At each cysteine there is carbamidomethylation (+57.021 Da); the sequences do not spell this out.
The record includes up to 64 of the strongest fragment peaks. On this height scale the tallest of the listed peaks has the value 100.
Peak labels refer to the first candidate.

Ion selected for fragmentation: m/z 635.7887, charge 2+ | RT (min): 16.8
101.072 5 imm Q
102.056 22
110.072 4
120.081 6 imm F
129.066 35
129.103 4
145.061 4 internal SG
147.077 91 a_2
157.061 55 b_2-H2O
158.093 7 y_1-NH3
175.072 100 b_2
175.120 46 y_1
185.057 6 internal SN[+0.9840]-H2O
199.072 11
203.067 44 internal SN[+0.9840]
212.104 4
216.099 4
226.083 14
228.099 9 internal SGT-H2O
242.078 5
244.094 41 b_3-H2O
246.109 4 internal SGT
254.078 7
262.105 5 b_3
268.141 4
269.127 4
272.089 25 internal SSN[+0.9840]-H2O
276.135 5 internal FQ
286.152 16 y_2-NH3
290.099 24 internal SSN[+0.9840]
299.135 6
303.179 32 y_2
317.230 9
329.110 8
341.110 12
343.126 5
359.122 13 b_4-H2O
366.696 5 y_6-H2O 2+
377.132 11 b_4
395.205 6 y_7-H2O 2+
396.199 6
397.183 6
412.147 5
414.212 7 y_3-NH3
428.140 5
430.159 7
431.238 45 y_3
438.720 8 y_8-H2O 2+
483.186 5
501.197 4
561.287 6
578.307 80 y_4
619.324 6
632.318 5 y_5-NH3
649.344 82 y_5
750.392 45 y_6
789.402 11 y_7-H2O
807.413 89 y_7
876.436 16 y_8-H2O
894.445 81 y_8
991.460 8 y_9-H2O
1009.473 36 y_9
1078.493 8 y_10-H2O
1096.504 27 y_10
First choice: SSSN[+0.9840]SGTAFQQR
Conf.: confident
Mods: deamidation on N4
Elemental formula: C50H79N17O22
Calculated mass: 1269.5586 Da
Precursor error: +3.4 ppm
Share of listed intensity explained: 84%
Bonds covered: 10 of 11

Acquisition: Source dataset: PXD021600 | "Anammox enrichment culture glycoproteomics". Organisms in this study: Candidatus Kuenenia stuttgartensis and Candidatus Brocadia sapporoensis. Recorded for this sample: material: enrichment culture biomass. The digest was prepared with trypsin. Mass spectrometer: Q Exactive. Fragmentation method: HCD.